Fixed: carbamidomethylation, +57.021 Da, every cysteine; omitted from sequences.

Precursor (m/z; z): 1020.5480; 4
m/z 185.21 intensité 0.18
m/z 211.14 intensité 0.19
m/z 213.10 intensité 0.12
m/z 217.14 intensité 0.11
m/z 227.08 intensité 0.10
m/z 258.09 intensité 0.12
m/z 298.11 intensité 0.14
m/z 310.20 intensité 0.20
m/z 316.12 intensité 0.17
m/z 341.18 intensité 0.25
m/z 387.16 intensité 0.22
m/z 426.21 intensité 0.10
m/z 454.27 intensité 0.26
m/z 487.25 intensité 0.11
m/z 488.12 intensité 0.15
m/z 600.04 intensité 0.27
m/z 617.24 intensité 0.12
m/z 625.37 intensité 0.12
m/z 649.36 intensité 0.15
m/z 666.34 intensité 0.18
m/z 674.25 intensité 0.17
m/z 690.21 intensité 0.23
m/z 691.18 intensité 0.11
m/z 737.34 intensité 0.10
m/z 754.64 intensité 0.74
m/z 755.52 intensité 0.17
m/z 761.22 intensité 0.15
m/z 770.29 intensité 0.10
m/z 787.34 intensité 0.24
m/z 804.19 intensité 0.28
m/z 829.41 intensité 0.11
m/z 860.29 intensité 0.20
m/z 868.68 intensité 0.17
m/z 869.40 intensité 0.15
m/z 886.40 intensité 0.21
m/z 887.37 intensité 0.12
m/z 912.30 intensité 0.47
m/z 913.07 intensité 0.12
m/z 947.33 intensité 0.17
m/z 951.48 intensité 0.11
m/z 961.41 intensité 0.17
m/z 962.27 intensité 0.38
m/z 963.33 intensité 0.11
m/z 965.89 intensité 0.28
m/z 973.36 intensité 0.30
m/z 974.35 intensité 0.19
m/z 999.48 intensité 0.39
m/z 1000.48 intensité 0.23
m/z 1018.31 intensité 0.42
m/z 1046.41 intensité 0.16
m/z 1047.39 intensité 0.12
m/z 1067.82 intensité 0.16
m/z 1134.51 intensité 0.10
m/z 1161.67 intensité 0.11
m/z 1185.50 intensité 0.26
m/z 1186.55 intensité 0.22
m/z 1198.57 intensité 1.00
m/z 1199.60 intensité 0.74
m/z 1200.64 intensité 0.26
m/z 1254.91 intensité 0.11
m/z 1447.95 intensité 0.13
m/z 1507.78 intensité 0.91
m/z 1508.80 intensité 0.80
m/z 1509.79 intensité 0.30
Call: VLPENIYGIGEPCETSDAVLVSEVPLVPAKLEVVDVTK
Assignment confidence: 90%
Modified residues: only the fixed ones
Monoisotopic mass: 4078.1436 Da
Error: +4.7 ppm
From protein: Titin (TTN, Q8WZ42)
Position in protein: 30538-30575
Protein's organism: Homo sapiens
Precursor neutral mass: 4078.163 Da
Order not fixed by the main ion series: V1-L2, E4-I6, G10-E11, P12-E14, T15-A18, L20-V21, P25-V27, P28-K38
Assignments:
213.10  b2
310.20  b3
600.04  y11^2+
649.36  y12^2+ or b6-17
666.34  b6
754.64  y14^2+
804.19  y15^2+
829.41  b7
868.68  y16^2+
869.40  b8-17
886.40  b8
887.37  b8 iso1
912.30  y17^2+
973.36  b18^2+
999.48  b9
1000.48  b9 iso1
1018.31  y19^2+
1067.82  y20^2+
1185.50  b11
1186.55  b11 iso1
1198.57  y11
1199.60  y11 iso1
1254.91  y24^2+
1447.95  y27^2+
1507.78  y14
1508.80  y14 iso1

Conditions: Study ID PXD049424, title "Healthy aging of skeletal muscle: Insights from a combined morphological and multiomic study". The sample was prepared from Homo sapiens. The sample: material: skeletal muscle biopsy; clinical group: healthy (no neuromuscular disorder); extract: whole tissue protein lysate, tryptic digest. The sample was digested using trypsin. Spectra from Orbitrap Fusion Lumos, fragmentation method HCD. Expect fragment mass errors of up to 0.5 m/z.